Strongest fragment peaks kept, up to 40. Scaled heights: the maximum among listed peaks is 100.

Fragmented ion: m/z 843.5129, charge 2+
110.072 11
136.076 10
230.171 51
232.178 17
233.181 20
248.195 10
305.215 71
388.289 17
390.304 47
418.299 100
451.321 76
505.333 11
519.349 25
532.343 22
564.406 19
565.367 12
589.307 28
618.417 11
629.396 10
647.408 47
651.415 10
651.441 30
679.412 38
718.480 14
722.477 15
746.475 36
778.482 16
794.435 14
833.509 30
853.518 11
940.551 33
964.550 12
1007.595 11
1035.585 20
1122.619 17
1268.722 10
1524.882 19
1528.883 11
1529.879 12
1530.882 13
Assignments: y1 +K(tmtpro) at 451.321, y2 +L at 564.406, y3 +S at 651.441, y4 +A at 722.477, y5 +M at 853.518, y6 +S at 940.551, y9 +TQV at 1268.722, b1 +(tmtpro)-I at 418.299, b2 +T at 519.349, b3 +Q at 647.408, b4 +V at 746.475, b5 +S at 833.509, b6 +M at 964.550, b7 +A at 1035.585, b8 +S at 1122.619, b3-H2O at 629.396, a1 at 390.304, a4 at 718.480, a7 at 1007.595, cleaved tag at 305.215
Best candidate: (tmtpro)-ITQVSMASLK(tmtpro)
Certainty: almost certain, 99%
Mass error: +4.1 ppm | Matched intensity: 64% | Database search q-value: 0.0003 | Source protein: Exocyst complex component 2 (Exoc2, Q9D4H1) | Protein's organism: Mus musculus | Observed mass: 1685.011 Da | Residues whose order the peaks leave open: none

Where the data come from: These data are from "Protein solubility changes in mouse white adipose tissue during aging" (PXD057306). Sample organism: Mus musculus. The study examines how protein solubility (the insoluble proteome) changes in mouse white adipose tissue with aging. Soluble and insoluble tissue fractions were labeled with 18-plex TMT, pooled into one mix, and analyzed as a series of basic pH reverse phase fractions. The peptides come from proteins digested with trypsin. Mass spectrometer: Q Exactive HF. Fragmentation method: HCD.